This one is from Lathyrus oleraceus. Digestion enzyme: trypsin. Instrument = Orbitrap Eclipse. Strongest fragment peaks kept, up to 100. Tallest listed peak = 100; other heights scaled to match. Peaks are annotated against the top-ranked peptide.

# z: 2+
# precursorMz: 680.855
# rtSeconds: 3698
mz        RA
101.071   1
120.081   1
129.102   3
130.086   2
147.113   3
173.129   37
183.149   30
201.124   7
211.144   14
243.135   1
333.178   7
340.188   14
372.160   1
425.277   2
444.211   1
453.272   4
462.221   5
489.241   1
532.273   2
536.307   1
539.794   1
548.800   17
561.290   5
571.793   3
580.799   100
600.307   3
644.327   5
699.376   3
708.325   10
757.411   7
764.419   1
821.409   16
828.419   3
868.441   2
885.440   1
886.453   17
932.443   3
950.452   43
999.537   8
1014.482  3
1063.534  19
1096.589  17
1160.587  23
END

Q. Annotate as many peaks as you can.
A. 129.102: y1-H2O, 130.086: y1-NH3, 147.113: y1, 173.129: a2, 183.149: internal PL-CO, 201.124: b2, 211.144: internal PL, 243.135: internal LE, 333.178: y3, 340.188: internal PLE, 444.211: y4-H2O, 453.272: internal PLEI, 462.221: y4, 489.241: internal EIM(ox)V, 532.273: y9^2+, 548.800: y10-CH4SO^2+, 561.290: y5, 571.793: y10-H2O^2+, 580.799: y10^2+, 600.307: internal PLEIM(ox), 644.327: y6-CH4SO, 699.376: internal PLEIM(ox)V, 708.325: y6, 757.411: y7-CH4SO, 821.409: y7, 886.453: y8-CH4SO, 932.443: y8-H2O, 950.452: y8, 999.537: y9-CH4SO, 1063.534: y9, 1096.589: y10-CH4SO, 1160.587: y10

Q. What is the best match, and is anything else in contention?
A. TVPLEIM(ox)VEGEK
Probability correct: 99%

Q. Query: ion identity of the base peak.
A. Ion y10^2+ is the peak at m/z 580.799: the last 10 residues (PLEIMVEGEK), charge 2+.

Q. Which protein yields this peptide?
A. peptidylprolyl isomerase (O22636, Pisum sativum), residues 335 to 346; number of other genes with the same peptide: 1.

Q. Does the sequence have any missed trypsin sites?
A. None present.